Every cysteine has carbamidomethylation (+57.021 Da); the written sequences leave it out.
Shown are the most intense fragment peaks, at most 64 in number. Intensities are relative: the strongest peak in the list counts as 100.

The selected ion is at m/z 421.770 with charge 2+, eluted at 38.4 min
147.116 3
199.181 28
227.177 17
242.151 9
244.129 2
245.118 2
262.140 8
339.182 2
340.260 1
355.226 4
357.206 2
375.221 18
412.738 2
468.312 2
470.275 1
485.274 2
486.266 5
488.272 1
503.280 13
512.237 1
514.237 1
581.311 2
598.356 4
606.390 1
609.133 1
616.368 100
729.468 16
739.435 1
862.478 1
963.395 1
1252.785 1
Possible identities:
1) LIIQLDK (prob. 0.99)
Modified residues: none
Elemental formula: C39H71N9O11
Intensity explained: 81%
Order not fixed by the main ion series: D6-K7
Fragment annotation: y(2) (262.14), y(3) (375.22), y(4) (503.28), y(5) (616.37), b(2) (227.18), b(3) (340.26), b(4) (468.31), y(2)-H2O (244.13), y(4)-H2O (485.27), y(5)-H2O (598.36), a(2) (199.18), int. IQ (242.15)

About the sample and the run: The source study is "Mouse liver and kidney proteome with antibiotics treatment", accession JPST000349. Organism(s): Mus musculus. Sample details: material: kidney. The digesting enzyme was trypsin. The mass spectrometer used for acquisition was TripleTOF 5600.